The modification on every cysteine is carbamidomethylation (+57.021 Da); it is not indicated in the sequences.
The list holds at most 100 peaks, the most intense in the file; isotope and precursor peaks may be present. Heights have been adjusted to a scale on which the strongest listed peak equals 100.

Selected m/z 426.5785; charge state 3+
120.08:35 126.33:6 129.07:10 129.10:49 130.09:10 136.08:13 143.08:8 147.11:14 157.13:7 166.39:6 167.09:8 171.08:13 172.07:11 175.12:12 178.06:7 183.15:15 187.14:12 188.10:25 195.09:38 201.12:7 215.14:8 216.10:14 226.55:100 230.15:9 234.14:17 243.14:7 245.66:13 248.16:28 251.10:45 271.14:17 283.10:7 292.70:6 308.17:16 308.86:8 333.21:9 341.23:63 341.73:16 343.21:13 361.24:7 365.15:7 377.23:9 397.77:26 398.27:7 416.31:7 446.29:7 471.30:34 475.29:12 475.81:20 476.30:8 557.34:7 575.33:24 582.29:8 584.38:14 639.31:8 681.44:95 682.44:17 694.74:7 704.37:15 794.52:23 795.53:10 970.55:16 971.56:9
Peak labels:
147.11 y1 +K
248.16 y2 +T
361.24 y3 +I
475.29 y4 +N
970.55 y9
308.17 b3 +LGH
575.33 b6 +PLG
704.37 b7 +E
129.10 y1-H2O
130.09 y1-NH3
230.15 y2-H2O
971.56 y9 M+1
Suggested sequence: LGHPLGEVNITK (very strong)
Modifications: none; Precursor error: -0.2 ppm; Explained intensity: 19%; Cleavages seen: 7 of 11; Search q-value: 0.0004; Neutral mass: 1276.714 Da; Residues the ladder does not order: L1-H3, P4-G6
Probably co-isolated: NTNGVLPLKAPR, 3+, precursor 427.25. Ions: y1 175.12, b2 216.10, y3 343.21, y4 471.30, y5 584.38, y6 681.44, y7 794.52

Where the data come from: Derived from Fomitopsis pinicola. Proteins were cut into peptides with trypsin. Measurements were performed with Orbitrap Exploris 480 as the instrument.